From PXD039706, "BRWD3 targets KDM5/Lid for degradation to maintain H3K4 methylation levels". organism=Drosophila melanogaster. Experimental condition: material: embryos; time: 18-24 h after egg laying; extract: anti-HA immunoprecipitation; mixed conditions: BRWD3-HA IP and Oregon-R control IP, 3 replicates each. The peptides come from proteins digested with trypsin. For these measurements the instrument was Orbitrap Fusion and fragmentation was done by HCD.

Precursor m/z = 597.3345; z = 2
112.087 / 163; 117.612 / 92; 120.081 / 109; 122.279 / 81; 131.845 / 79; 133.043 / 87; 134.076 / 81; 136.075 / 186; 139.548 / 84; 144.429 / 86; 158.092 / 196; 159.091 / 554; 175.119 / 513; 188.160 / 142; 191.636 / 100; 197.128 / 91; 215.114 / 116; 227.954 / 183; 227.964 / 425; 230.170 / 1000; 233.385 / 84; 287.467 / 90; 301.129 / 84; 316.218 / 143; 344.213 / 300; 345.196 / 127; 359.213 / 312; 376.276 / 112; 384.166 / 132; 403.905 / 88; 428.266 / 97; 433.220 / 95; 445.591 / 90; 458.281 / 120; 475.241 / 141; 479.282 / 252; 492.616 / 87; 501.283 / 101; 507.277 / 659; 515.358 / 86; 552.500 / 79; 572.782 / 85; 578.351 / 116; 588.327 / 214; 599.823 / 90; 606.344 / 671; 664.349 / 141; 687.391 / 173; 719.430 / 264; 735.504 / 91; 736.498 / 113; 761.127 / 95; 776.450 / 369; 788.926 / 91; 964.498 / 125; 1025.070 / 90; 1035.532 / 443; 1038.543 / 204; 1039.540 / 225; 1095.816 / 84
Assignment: (+229.16)-NYVLGWGR, 99%
Mass error: -0.9 ppm
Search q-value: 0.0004
Measured neutral mass: 1192.654 Da
Fragment assignments: immonium R-NH3 at 112.087, immonium Y at 136.075, y1-NH3 at 158.092, immonium W at 159.091, y1 at 175.119, y2-NH3 at 215.114, whole tag at 230.170, int GWG at 301.129, a1 at 316.218, b1 at 344.213, y4 at 475.241, a2 at 479.282, b2 at 507.277, a3 at 578.351, y5 at 588.327, b3 at 606.344, y6 at 687.391, b4 at 719.430, b5 at 776.450